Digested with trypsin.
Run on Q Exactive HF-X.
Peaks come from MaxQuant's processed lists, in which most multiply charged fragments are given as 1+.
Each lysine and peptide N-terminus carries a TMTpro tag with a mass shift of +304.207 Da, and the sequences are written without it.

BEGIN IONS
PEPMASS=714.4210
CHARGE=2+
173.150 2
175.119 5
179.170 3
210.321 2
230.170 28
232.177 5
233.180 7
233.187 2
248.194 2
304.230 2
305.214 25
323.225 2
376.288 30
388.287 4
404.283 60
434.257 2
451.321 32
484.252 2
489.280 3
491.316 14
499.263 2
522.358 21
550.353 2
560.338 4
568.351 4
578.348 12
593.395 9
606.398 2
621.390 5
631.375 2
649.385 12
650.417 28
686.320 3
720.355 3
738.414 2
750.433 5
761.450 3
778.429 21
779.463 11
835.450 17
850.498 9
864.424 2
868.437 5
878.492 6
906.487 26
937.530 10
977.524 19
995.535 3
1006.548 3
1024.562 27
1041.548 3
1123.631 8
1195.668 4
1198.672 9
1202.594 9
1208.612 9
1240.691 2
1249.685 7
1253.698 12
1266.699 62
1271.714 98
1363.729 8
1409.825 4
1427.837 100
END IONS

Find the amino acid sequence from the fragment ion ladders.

Since the precursor at m/z 714.4210 has charge 2+, its neutral mass is 1426.827 Da.

y ions in order from the C-terminus, measured from water plus a proton (19.018):
y1 451.321: +432.303 = K(+304.21)
y2 522.358: +71.037 = A
y3 593.395: +71.037 = A
y4 650.417: +57.022 = G
y5 779.463: +129.046 = E
y6 850.498: +71.035 = A
y7 937.530: +87.032 = S
y8 1024.562: +87.032 = S
Beyond the last y ion, up to the whole peptide (MH+): 403.27 = V with the terminal +304.21

From a start of one proton (1.007), the b ions read from the N-terminal end:
b1 404.283: +403.276 = V with the terminal +304.21
b2 491.316: +87.033 = S
b3 578.348: +87.032 = S
b4 649.385: +71.037 = A
b5 778.429: +129.044 = E
b6 835.450: +57.021 = G
b7 906.487: +71.037 = A
b8 977.524: +71.037 = A
Going from the last b ion to the whole peptide (MH+ minus water): 432.30 = K(+304.21)

The match is VSSAEGAAK (calculated mass 1426.828 Da).

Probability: 0.99
Peak assignments: 305.21 = whole tag | 376.29 = a1 | 404.28 = b1 | 451.32 = y1 | 491.32 = b2 | 522.36 = y2 | 550.35 = a3 | 560.34 = b3-H2O | 578.35 = b3 | 593.40 = y3 | 621.39 = a4 | 631.38 = b4-H2O | 649.39 = b4 | 650.42 = y4 | 750.43 = a5 | 761.45 = y5-H2O | 778.43 = b5 | 779.46 = y5 | 835.45 = b6 | 850.50 = y6 | 878.49 = a7 | 906.49 = b7 | 937.53 = y7 | 977.52 = b8 | 1006.55 = y8-H2O | 1024.56 = y8 | 1427.84 = precursor